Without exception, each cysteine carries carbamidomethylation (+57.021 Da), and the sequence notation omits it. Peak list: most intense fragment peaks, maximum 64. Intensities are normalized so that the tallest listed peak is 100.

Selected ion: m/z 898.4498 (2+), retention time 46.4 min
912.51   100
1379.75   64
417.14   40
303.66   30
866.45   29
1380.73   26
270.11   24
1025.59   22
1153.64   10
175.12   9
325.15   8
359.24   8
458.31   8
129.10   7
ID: GPDM(ox)PEQLPIDEVLAR
How sure: 50%
Runners-up: GPDM(ox)PEQLPLDEVLAR (50%)
The I/L forms fit the peaks equally well.
Neutral mass: 1794.885 Da
Peak identities (top candidate):
912.51   100 y8
1379.75   64 y12
417.14   40 b4
303.66   30 unknown
866.45   29 precursor-CH4SO 2+
1380.73   26 unknown
270.11   24 b3
1025.59   22 y9
1153.64   10 unknown
175.12   9 y1
325.15   8 unknown
359.24   8 y3
458.31   8 y4
129.10   7 unknown

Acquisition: The material is from Burkholderia sp. H5.7(2011). Sample conditions: strain: SRS-46; genome: SAMN08567954; material: cells; treatment: untreated (no uranium); dose: 0 µM uranium; time: 1 day; medium: 4 M medium with 0.04% yeast extract. Protease for the digest: trypsin. The mass spectrometer used for acquisition was Q Exactive.